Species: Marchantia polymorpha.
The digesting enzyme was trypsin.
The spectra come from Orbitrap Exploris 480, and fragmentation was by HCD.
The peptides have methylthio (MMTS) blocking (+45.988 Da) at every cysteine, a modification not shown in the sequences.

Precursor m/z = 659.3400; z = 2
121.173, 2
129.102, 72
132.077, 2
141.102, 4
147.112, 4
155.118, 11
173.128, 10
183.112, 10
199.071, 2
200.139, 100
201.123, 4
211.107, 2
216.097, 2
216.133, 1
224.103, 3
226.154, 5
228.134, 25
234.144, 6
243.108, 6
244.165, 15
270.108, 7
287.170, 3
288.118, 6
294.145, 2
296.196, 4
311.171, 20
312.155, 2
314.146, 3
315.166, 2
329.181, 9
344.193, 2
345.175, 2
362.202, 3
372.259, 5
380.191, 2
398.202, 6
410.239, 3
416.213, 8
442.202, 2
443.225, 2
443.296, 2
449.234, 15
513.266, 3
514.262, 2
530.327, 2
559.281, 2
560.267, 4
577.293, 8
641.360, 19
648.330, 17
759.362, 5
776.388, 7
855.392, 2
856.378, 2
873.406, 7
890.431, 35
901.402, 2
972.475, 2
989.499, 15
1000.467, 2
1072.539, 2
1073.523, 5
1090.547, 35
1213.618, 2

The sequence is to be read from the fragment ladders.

Precursor m/z 659.3400, charge 2+, neutral mass 1316.665 Da.

With water plus a proton (19.018) as the starting point, the y ladder from the C-terminus reads:
y1 147.112: +128.094 = K
y2 234.144: +87.032 = S
y3 362.202: +128.058 = Q
y4 449.234: +87.032 = S
y5 577.293: +128.059 = Q
y6 648.330: +71.037 = A
y7 776.388: +128.058 = Q
y8 890.431: +114.043 = N
y9 989.499: +99.068 = V
y10 1090.547: +101.048 = T
Step from the final y ion to the whole peptide (MH+): 227.13 = a gap that could be A + R, or L/I + N, or Q + V

Start at 1.007 (a proton) and follow the b series from the N-terminus:
b2 228.134: +227.127 = a gap that could be A + R, or L/I + N, or Q + V
b3 329.181: +101.047 = T

These singly charged ions give only part of the sequence: <227.127>TVNQAQSQSK.

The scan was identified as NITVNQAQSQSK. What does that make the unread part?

- NI: calculated 227.127, observed 227.127
Its calculated mass is 1316.668 Da, and the precursor gives 1316.665.

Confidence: 99%
Peak labels: 200.139: a2, 129.102: y1-H2O, 890.431: y8, 1090.547: y10, 228.134: b2, 311.171: b3-H2O, 648.330: y6, 989.499: y9, 449.234: y4, 183.112: int TV-H2O, 173.128: int TV-CO, 329.181: b3, 577.293: y5, 776.388: y7, 873.406: y8-NH3, 234.144: y2, 243.108: int NQ, 1073.523: y10-NH3, 759.362: y7-NH3, 560.267: y5-NH3, 147.112: y1, 201.123: int TV, 410.239: b4-H2O, 314.146: int NQA, 362.202: y3, 559.281: y5-H2O, 344.193: y3-H2O, 972.475: y9-NH3, 442.202: int NQAQ, 345.175: y3-NH3, 211.107: b2-NH3, 1072.539: y10-H2O, 315.166: int TVN, 216.097: int QS, 312.155: b3-NH3, 443.225: int TVNQ, 216.133: y2-H2O